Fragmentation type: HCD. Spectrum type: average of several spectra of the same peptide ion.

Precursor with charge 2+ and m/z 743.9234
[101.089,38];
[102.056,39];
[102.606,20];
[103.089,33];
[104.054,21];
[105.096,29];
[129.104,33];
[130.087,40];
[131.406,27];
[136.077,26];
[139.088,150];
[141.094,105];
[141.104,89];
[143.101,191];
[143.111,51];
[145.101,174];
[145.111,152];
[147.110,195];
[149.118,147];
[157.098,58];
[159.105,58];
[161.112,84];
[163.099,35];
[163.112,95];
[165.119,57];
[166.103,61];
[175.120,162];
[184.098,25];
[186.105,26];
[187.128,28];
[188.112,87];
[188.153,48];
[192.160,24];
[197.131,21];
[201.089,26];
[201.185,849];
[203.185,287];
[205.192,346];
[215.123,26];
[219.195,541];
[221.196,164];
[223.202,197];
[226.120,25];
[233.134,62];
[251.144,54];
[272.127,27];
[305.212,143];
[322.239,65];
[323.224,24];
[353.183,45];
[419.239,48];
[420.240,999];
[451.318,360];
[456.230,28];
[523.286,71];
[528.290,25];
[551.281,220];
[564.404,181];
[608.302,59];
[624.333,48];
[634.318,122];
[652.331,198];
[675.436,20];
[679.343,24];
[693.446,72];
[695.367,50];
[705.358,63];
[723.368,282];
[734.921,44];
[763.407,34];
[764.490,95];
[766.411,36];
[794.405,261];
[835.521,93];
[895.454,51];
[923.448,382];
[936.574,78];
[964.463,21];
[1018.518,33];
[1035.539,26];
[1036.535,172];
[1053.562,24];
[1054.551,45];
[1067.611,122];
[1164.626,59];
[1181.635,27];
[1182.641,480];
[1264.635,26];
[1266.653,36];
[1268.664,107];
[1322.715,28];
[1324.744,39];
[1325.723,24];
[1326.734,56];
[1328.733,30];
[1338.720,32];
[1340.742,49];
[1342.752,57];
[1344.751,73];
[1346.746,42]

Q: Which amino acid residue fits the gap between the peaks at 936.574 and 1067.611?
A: Delta = 131.037; match: methionine (M) (residue mass 131.040).

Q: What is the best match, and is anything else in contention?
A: [+304.2054]-DMTAAELK[+304.2054]
Certainty: firm, 99%

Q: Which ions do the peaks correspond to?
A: 102.056 = immonium E, 104.054 = immonium M, 272.127 = AAE internal, 305.212 = tag ion, 420.240 = b1, 451.318 = y1, 523.286 = a2, 551.281 = b2, 564.404 = y2, 624.333 = a3, 634.318 = b3-H2O, 652.331 = b3, 675.436 = y3-H2O, 693.446 = y3, 695.367 = a4, 705.358 = b4-H2O, 723.368 = b4, 734.921 = p-H2O^2, 764.490 = y4, 766.411 = a5, 794.405 = b5, 835.521 = y5, 895.454 = a6, 923.448 = b6, 936.574 = y6, 1018.518 = b7-H2O, 1036.535 = b7, 1067.611 = y7

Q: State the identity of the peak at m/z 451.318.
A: m/z: 451.318 | Ion: y1 | Description: the last residue (K), charge 1+

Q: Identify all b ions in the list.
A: b1, b2, b3, b4, b5, b6 and b7.

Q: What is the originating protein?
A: Aspartate--tRNA ligase (aspS, P21889), residues 456 to 463.

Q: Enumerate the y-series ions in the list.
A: y1, y2, y3, y4, y5, y6 and y7.